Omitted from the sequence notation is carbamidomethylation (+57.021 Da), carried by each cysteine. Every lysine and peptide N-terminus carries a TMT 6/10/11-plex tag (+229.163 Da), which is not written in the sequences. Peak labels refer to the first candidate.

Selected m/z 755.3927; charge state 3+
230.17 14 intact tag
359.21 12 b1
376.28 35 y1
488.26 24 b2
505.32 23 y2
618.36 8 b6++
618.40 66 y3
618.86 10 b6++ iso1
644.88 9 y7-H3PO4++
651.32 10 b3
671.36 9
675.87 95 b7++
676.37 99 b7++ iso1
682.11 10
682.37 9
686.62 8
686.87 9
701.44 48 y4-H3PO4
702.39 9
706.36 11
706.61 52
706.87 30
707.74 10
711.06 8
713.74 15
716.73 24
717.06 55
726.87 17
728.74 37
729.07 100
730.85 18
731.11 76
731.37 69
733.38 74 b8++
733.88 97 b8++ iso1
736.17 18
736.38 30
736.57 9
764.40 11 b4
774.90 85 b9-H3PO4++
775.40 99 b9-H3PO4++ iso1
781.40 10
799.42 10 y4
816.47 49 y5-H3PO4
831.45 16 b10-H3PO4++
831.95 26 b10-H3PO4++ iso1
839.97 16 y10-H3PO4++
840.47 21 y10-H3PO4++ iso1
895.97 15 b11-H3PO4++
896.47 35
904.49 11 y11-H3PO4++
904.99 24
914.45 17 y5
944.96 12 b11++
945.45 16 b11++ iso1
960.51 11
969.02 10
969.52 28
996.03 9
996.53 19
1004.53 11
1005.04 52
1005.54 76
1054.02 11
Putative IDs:
1. EEYINKDDT[+79.9663]LEK (99%)
Modifications: phosphorylation on T9
Calculated mass: 2263.1593 Da
Backbone bonds with an ion: 10 of 11
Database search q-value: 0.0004
Order not shown by the fragments: N5-K6

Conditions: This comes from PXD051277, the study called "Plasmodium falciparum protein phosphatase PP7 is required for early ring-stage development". The sample derives from Plasmodium falciparum 3D7. The proteins had been digested by trypsin. Which instrument and fragmentation? Orbitrap Eclipse and CID.